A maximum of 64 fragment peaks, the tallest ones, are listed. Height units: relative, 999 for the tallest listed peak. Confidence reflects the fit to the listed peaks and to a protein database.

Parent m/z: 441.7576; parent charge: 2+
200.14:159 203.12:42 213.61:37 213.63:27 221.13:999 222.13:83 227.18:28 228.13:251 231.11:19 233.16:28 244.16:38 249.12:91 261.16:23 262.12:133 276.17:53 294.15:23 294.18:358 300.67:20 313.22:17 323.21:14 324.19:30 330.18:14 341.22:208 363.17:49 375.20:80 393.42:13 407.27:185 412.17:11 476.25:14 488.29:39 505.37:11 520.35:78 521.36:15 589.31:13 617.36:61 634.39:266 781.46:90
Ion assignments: 294.18 is y2 | 407.27 is y3 | 520.35 is y4 | 634.39 is y5 | 781.46 is y6 | 249.12 is b2 | 363.17 is b3 | 476.25 is b4 | 276.17 is y2-H2O | 617.36 is y5-NH3 | 231.11 is b2-H2O | 221.13 is a2 | 261.16 is internal LF | 262.12 is internal FN | 341.22 is internal NIL | 375.20 is internal FNI | 488.29 is internal FNIL
Sequence: TFNILFK [very high]
Modifications: none
Calculated monoisotopic mass: 881.5011 Da
Error: -0.5 ppm
Share of listed intensity explained: 76%
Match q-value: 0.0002
Organism: Rattus norvegicus
Measured neutral mass: 881.501 Da
Termini: one end was not made by the enzyme
Residues whose order the peaks leave open: F6-K7

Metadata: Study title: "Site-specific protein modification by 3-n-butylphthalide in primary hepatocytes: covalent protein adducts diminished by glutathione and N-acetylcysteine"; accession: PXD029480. The origin of the sample is Rattus norvegicus. Proteins were digested with trypsin. Instrument = Q Exactive HF-X.